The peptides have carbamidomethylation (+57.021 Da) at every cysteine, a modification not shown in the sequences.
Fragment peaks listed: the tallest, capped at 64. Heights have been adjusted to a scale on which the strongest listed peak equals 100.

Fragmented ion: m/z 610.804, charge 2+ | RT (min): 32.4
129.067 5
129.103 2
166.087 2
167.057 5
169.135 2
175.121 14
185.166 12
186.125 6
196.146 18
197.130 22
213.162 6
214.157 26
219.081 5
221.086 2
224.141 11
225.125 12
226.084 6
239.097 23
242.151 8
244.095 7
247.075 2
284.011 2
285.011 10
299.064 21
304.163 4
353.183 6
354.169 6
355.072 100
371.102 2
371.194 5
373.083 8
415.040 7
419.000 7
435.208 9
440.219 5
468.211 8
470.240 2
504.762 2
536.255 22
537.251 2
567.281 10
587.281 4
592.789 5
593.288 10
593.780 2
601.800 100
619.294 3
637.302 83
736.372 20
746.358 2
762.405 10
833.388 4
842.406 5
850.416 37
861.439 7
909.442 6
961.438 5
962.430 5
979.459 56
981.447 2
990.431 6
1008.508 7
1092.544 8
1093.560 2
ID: QLENVTTMER
Assignment confidence: 0.99
Mods: none; Calculated monoisotopic mass: 1219.5867 Da; Matched intensity: 57%; Backbone bonds with an ion: 9 of 9; Protein: Probable guanine nucleotide exchange factor MCF2L2 (MCF2L2, Q86YR7); Location: 284-293; Organism: Homo sapiens; Measured neutral mass: 1219.593 Da; Order not shown by the fragments: none
Peak identities: 175.12 = y1, 214.16 = a2, 224.14 = b2-H2O, 225.13 = b2-NH3, 226.08 = int EN-H2O, 242.15 = b2, 244.10 = int EN, 304.16 = y2, 353.18 = b3-H2O, 354.17 = b3-NH3, 371.19 = b3, 435.21 = y3, 468.21 = b4-NH3, 536.26 = y4, 567.28 = b5-NH3, 601.80 = precursor-H2O++, 619.29 = y5-H2O, 637.30 = y5, 736.37 = y6, 833.39 = y7-NH3, 850.42 = y7, 962.43 = y8-NH3, 979.46 = y8, 1092.54 = y9

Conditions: Organism of origin: Homo sapiens. Fragmentation: HCD.